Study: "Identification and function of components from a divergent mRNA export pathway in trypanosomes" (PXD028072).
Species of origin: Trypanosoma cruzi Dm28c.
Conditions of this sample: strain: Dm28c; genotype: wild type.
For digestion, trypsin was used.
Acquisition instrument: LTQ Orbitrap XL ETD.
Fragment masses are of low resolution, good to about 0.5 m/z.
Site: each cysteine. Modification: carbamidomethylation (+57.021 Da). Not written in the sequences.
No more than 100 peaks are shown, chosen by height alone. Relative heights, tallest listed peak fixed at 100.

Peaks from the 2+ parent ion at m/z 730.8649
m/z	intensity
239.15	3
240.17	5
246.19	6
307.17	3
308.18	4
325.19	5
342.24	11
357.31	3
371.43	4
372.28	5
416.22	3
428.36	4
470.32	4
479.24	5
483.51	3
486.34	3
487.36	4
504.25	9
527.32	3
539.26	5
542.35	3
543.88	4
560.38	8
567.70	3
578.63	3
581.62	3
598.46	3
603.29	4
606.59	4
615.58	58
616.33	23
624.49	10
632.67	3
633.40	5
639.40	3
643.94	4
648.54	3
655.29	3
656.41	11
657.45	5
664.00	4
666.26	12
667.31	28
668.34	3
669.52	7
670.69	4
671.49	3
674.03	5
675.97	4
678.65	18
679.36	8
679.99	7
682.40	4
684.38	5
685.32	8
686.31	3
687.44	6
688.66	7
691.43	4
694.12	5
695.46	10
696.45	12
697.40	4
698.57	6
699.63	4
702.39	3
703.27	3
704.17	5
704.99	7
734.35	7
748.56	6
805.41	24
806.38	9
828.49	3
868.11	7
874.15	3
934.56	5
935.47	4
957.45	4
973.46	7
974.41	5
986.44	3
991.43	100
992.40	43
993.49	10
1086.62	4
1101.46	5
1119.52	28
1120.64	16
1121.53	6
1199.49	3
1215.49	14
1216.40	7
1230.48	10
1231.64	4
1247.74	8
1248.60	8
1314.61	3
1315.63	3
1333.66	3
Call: NVQKGEATEEEVK
Confidence in the match: 99%
Mods: none | Elemental formula: C60H101N17O25 | Calculated mass: 1459.7155 Da | Precursor error: -0.1 ppm | Backbone bonds with an ion: 11 of 12 | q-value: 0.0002 | Organism: Trypanosoma cruzi | Measured neutral mass: 1459.715 Da | Order not fixed by the main ion series: N1-V2
Marked peaks:
mz,ion
246.19,y2+
504.25,y4+
633.40,y5+
734.35,y6+
805.41,y7+
991.43,y9+
1119.52,y10+
560.38,y10++
624.49,y11++
342.24,b3+
470.32,b4+
527.32,b5+
656.41,b6+
828.49,b8+
957.45,b9+
1086.62,b10+
1215.49,b11+
1314.61,b12+
357.31,y3-H2O+
486.34,y4-H2O+
616.33,y5-NH3+
973.46,y9-H2O+
615.58,y11-H2O++
325.19,b3-NH3+
639.40,b6-NH3+
657.45,b6+ 13C
806.38,y7+ 13C
992.40,y9+ 13C
1120.64,y10+ 13C
1216.40,b11+ 13C